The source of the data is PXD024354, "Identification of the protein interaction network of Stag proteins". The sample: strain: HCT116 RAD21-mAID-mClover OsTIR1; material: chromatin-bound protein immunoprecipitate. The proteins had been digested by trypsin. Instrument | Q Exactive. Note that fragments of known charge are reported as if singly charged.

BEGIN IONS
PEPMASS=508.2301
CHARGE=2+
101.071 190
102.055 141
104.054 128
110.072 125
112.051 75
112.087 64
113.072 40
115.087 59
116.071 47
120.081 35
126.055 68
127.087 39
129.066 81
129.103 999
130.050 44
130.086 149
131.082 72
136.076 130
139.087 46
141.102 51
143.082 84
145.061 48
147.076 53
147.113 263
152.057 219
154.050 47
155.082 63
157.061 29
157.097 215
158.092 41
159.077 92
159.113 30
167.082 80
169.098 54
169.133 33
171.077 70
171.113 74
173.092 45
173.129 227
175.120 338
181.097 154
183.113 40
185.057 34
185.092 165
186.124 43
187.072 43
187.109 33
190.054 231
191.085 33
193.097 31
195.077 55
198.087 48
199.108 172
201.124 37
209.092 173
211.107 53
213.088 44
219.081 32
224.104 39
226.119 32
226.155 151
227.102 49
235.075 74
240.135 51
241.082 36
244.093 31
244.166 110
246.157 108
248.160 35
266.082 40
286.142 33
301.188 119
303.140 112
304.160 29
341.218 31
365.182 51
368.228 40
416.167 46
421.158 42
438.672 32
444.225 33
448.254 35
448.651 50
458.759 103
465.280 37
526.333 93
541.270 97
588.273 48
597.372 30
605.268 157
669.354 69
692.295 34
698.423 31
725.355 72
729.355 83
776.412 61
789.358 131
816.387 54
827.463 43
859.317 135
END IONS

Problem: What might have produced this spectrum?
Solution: EPPSPGM[Oxidation]ER
Conf.: 90%
Competing matches: EPPSP[Oxidation]GMER (confidence 5%)
Same sequence; the site is what is uncertain.

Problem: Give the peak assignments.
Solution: 175.120 (y1) | 304.160 (y2) | 605.268 (y5) | 303.140 (y5 2+) | 692.295 (y6) | 789.358 (y7) | 227.102 (b2) | 158.092 (y1-NH3) | 541.270 (y5-CH4SO) | 725.355 (y7-CH4SO) | 209.092 (b2-H2O) | 102.055 (a1) | 199.108 (a2) | 104.054 (M immonium) | 112.087 (R-NH3 immonium)